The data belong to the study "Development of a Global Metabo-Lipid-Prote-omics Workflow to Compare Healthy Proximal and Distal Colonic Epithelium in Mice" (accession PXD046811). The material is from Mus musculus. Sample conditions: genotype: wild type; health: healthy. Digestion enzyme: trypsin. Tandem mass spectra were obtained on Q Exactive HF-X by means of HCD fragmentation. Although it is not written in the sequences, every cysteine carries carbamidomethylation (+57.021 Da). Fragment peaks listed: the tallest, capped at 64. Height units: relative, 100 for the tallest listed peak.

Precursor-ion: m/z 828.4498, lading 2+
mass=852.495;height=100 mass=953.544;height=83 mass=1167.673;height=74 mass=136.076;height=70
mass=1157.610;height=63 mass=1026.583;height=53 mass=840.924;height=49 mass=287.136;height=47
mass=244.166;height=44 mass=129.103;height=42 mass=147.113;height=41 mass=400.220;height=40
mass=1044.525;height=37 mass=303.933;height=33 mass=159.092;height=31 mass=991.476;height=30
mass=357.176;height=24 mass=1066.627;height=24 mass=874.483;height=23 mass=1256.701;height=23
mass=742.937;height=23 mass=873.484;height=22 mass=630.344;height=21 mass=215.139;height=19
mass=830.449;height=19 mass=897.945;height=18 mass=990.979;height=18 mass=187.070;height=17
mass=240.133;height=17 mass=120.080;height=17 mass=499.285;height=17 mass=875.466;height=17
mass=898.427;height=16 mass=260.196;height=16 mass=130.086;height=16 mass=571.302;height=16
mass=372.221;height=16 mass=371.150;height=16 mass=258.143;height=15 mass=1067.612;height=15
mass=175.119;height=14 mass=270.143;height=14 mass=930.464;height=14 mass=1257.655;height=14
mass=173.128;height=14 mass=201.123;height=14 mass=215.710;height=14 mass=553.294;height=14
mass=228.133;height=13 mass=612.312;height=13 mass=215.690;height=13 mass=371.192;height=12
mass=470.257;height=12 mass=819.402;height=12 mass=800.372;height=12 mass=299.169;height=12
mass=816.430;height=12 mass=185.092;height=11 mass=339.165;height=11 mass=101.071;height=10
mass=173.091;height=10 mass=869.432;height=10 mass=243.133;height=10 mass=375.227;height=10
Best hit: TANLVINNWNQQIK
Confidence in the match: 99%
Precursor mass error: +3.6 ppm; Matched intensity: 27%; Bonds covered: 9 of 13; Taxon: Mus musculus; Observed mass: 1654.885 Da; Order not fixed by the main ion series: T1-A2, W9-Q12
Peak annotations: 101.071 is immonium Q, 129.103 is y1-H2O, 130.086 is y1-NH3, 147.113 is y1, 159.092 is immonium W, 173.091 is b2, 260.196 is y2, 287.136 is b3, 299.169 is int. ANL, 372.221 is a4, 400.220 is b4, 499.285 is b5, 816.430 is y6, 930.464 is y7, 1044.525 is y8, 1157.610 is y9